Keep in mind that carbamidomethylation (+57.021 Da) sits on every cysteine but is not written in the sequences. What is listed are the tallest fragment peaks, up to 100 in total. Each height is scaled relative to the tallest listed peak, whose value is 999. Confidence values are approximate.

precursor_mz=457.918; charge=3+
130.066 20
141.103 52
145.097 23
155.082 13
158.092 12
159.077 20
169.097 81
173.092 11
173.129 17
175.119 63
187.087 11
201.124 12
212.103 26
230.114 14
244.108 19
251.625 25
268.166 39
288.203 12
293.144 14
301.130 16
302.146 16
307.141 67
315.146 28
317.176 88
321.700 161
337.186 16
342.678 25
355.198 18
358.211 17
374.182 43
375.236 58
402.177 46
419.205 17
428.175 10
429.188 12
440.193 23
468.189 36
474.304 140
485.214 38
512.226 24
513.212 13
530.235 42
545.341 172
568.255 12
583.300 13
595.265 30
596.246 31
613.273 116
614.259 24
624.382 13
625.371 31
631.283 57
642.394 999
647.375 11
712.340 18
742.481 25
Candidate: TGGWQTVPAVSLR
Reliability: 99%
Next best: none found
Modified residues: none | Elemental formula: C61H98N18O18 | Bond coverage: 10 of 12 | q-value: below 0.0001 | Protein: D-3-phosphoglycerate dehydrogenase (SMACR_01573, A0A8S9A2F5) | Precursor neutral mass: 1370.732 Da | Order not shown by the fragments: T1-G2, G3-W4
Peaks accounted for:
y1	175.119
y2	288.203
y3	375.236
y4	474.304
y5	545.341
y6	642.394
y6 2+	321.700
b2	159.077
b4	402.177
b5	530.235
b6	631.283
y1-NH3	158.092
y3-NH3	358.211
y6-H2O	624.382
y6-NH3	625.371
b5-H2O	512.226
b5-NH3	513.212
b6-H2O	613.273
b6-NH3	614.259
b7-H2O	712.340
a4	374.182
PA-CO internal	141.103
PA internal	169.097
TV-CO internal	173.129
TV internal	201.124
QT-H2O internal	212.103
QT internal	230.114
GW internal	244.108
VPA internal	268.166
GGW internal	301.130
WQ internal	315.146
PAVS internal	355.198
GGWQ internal	429.188

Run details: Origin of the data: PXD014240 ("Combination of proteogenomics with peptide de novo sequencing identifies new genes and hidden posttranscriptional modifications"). Sample: Sordaria macrospora. Sample details: strain: R19027 (wild type); genotype: wild type; genome: PRJNA391581; material: mycelium; time: 7 days; medium: BMM liquid medium; method: trypsin digestion, pH 8. Peptides were generated by digestion with trypsin.